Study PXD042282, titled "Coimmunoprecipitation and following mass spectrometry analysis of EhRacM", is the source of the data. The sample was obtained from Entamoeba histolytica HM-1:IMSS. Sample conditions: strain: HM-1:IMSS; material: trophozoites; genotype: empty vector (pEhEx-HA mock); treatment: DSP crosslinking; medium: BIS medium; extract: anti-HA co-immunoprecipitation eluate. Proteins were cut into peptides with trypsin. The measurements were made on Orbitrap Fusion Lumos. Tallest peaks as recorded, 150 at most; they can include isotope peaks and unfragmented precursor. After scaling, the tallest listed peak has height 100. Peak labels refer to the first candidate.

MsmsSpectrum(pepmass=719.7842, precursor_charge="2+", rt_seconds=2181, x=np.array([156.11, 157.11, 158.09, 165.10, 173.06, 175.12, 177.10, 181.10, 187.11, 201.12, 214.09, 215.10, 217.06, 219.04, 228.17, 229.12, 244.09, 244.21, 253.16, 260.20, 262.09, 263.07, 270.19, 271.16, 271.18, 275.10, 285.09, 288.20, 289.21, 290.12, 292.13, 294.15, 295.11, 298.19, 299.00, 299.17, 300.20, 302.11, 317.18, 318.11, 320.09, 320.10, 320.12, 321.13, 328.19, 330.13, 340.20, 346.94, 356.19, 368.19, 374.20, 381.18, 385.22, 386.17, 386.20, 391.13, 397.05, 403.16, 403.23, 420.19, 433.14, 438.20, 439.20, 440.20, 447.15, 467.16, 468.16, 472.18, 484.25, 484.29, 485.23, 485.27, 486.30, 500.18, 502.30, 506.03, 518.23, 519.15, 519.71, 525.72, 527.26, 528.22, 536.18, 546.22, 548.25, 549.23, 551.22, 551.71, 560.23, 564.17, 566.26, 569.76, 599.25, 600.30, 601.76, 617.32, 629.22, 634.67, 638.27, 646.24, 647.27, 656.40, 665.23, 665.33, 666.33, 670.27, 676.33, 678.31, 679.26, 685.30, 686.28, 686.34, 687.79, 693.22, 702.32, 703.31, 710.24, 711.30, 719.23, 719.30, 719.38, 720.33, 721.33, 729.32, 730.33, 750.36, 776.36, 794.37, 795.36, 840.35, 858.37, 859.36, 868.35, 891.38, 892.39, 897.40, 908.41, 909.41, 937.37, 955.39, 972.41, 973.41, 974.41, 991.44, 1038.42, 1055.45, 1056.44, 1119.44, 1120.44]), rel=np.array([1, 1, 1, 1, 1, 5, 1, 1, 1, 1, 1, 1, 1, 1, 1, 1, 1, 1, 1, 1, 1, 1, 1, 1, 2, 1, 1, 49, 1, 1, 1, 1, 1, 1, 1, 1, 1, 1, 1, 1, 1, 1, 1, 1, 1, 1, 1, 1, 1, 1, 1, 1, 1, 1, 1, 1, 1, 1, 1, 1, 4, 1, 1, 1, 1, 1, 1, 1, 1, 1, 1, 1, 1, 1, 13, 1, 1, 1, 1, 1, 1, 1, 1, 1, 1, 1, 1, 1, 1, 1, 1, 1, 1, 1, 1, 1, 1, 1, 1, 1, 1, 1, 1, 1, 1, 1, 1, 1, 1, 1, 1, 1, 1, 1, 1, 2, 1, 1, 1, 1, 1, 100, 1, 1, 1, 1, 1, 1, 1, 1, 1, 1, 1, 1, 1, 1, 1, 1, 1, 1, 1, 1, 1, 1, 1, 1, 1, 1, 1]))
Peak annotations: 729.32 y6 | 438.20 y4 | 972.41 y8 | 320.12 b3 | 665.33 y6-CH4SO | 908.41 y8-CH4SO | 858.37 y7 | 374.20 y4-CH4SO | 566.26 y5 | 1055.45 y9-CH4SO | 549.23 y5-NH3 | 467.16 b4 | 794.37 y7-CH4SO | 294.15 y2 | 1119.44 y9 | 973.41 y8 isotope | 730.33 y6 isotope | 909.41 y8-CH4SO isotope | 564.17 b5-NH3 | 420.19 y4-H2O | 381.18 y3 | 693.22 b6-NH3 | 551.71 y9-NH3++ | 955.39 y8-NH3 | 548.25 y5-H2O | 840.35 y7-H2O | 292.13 a3 | 560.23 y9++ | 439.20 y4 isotope | 321.13 b3 isotope | 974.41 y8 2nd isotope | 666.33 y6-CH4SO isotope | 687.79 prec-CH4SO++ | 528.22 y9-CH4SO++ | 937.37 b8-CH4SO | 302.11 b3-H2O | 710.24 b6 | 173.06 b2 | 859.36 y7 isotope | 1056.44 y9-CH4SO isotope | 646.24 b6-CH4SO | 403.16 b4-CH4SO | 317.18 y3-CH4SO | 551.22 y9-H2O++ | 468.16 b4 isotope
Potential peptides:
  DGFM[Oxidation]NEYQGSM[Oxidation]K - 90%
Formula: C59H87N15O23S2
Theoretical neutral mass: 1437.5541 Da
Error: -0.2 ppm
Matched intensity: 8%
Organism: Entamoeba histolytica
Observed mass: 1437.554 Da